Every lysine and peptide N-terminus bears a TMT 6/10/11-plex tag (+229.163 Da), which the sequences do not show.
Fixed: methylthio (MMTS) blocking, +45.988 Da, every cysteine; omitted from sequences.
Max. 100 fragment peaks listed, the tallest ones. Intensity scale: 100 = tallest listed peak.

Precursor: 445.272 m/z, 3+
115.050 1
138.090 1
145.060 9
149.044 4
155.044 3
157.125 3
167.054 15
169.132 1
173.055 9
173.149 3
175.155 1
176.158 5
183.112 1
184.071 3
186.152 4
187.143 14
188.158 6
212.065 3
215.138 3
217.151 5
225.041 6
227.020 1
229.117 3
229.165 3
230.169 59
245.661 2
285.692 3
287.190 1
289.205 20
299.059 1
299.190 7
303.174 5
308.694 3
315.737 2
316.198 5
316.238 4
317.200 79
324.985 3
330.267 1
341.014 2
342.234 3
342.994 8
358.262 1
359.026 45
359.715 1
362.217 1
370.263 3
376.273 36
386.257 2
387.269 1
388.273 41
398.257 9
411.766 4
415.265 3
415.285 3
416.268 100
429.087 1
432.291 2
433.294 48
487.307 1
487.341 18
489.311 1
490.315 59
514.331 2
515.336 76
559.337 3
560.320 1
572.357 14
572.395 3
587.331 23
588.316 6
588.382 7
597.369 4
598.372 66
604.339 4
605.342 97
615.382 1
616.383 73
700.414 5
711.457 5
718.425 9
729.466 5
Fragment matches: 115.050 [int(GG)], 145.060 [int(DG-28)], 173.055 [int(DG)], 187.143 [int(TL-28)], 215.138 [int(TL)], 217.151 [y2^2+], 229.117 [int(LD)], 230.169 [intact tag], 245.661 [y3^2+], 289.205 [a1], 303.174 [y4^2+], 317.200 [b1], 358.262 [y1-18], 359.715 [y5^2+], 376.273 [y1], 388.273 [a2], 398.257 [b2-18], 415.285 [y2-18], 416.268 [b2], 433.294 [y2], 487.341 [a3], 490.315 [y3], 515.336 [b3], 587.331 [y4-18], 588.316 [y4-17], 598.372 [b4-18], 605.342 [y4], 616.383 [b4], 700.414 [y5-18], 711.457 [b5-18], 718.425 [y5], 729.466 [b5]
Rank 1: SVVTLDGGK (99%)
Mods: only the fixed ones; Theoretical neutral mass: 1332.8019 Da; Share of listed intensity explained: 81%; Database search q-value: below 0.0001; Source protein: Fatty acid-binding protein, heart (Fabp3, P07483); Taxon: Rattus norvegicus; Neutral mass: 1332.794 Da; Order not fixed by the main ion series: none

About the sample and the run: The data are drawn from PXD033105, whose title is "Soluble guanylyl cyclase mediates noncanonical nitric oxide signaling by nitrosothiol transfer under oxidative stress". The study covers Mus musculus and Rattus norvegicus. Cleaved with trypsin. Mass spectrometer used: Q Exactive HF.